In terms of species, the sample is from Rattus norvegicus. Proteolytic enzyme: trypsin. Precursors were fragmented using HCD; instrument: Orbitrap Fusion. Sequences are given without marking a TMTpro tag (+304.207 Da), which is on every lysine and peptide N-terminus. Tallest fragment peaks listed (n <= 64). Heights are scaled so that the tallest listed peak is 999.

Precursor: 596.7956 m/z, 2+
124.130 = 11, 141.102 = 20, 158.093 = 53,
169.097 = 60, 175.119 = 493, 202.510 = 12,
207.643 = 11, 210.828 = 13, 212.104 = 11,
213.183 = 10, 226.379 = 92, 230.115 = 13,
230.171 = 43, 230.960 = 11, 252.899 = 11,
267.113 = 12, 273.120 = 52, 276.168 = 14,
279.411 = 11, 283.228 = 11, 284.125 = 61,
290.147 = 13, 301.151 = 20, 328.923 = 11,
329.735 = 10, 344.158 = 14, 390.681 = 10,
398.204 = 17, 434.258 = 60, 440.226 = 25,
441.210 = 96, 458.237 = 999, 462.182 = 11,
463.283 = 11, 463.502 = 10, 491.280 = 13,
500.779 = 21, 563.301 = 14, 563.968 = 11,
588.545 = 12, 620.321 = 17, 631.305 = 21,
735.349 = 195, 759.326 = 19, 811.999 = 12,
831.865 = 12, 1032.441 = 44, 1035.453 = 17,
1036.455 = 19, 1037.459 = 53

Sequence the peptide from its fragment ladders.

With a charge of 2+, the precursor at m/z 596.7956 amounts to 1191.577 Da as a neutral molecule.

For the y series, read from the C-terminus and start from water plus a proton (19.018):
y1 175.119: +156.101 = R
y2 290.147: +115.028 = D
y4 458.237: +168.090 = tentatively A + P, order unknown
y? 759.326: +301.089 = tentatively D + W, order unknown
Whole peptide (MH+) minus the last y ion: 433.26 = E with the terminal +304.21

b series, N-terminal residue first, counted from a proton (1.007):
b1 434.258: +433.251 = E with the terminal +304.21
b2 491.280: +57.022 = G
b3 620.321: +129.041 = E
b4 735.349: +115.028 = D

Sequence with mass gaps: EGED[168.090 Da]DR.

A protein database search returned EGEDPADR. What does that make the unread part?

The gap of 168.090 is PA, calculated 168.090.
Whole peptide: calculated 1191.569 Da, measured 1191.577.

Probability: 0.95
What each peak is: 458.237 y4, 175.119 y1, 735.349 b4, 441.210 y4-NH3, 284.125 int(DPA), 169.097 int(PA), 434.258 b1, 158.093 y1-NH3, 273.120 y2-NH3, 440.226 y4-H2O, 141.102 int(PA-CO), 759.326 y7, 620.321 b3, 344.158 y3-NH3, 491.280 b2, 290.147 y2, 463.283 a2